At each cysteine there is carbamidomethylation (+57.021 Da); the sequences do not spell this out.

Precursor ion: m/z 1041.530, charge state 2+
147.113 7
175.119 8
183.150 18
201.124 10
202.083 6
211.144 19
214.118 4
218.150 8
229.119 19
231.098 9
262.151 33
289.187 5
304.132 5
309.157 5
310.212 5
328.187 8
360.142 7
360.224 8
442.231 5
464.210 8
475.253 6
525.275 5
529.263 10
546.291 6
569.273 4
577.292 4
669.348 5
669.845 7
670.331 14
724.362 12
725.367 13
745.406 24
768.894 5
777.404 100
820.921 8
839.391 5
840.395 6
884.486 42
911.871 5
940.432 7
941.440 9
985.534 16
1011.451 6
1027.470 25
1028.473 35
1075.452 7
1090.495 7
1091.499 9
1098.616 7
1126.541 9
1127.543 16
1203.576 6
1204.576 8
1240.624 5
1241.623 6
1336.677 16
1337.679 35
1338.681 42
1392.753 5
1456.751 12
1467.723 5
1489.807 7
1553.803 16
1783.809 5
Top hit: DLVNSPPNM[Oxidation]LTPGALADAAAK, secure, 99%
Modified residues: oxidation on M9
Elemental formula: C89H148N24O31S
Matched intensity: 43%
Protein: Leucyl aminopeptidase (Esi_0355_0015, D7FZ52)
Position in protein: 215-235
Protein's organism: Ectocarpus siliculosus
Precursor neutral mass: 2081.045 Da
Stretches of unproven order: D1-L2, P7-M9, P12-L15
Fragment assignments: 147.11 y1 | 201.12 a2 | 214.12 int AAA | 218.15 y2 | 229.12 b2 | 289.19 y3 | 309.16 int PPN | 328.19 b3 | 360.22 y4 | 442.23 b4 | 475.25 y5 | 529.26 b5 | 546.29 y6 | 569.27 int PPNM[Oxidation]L | 745.41 y16-CH4SO++ | 768.89 y16-NH3++ | 777.40 y16++ | 820.92 y17++ | 884.49 y10 | 985.53 y11 | 1098.62 y12 | 1392.75 y15-CH4SO | 1456.75 y15 | 1489.81 y16-CH4SO | 1553.80 y16

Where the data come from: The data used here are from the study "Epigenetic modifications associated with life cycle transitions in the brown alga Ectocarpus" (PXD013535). Organism(s): Ectocarpus siliculosus. Conditions of this sample: strain: Ec32; material: histones from isolated nuclei; extract: acid-extracted histones, SDS-PAGE gel band, protease digest. The proteins had been digested by trypsin. Precursors were fragmented using HCD; instrument: Q Exactive HF-X.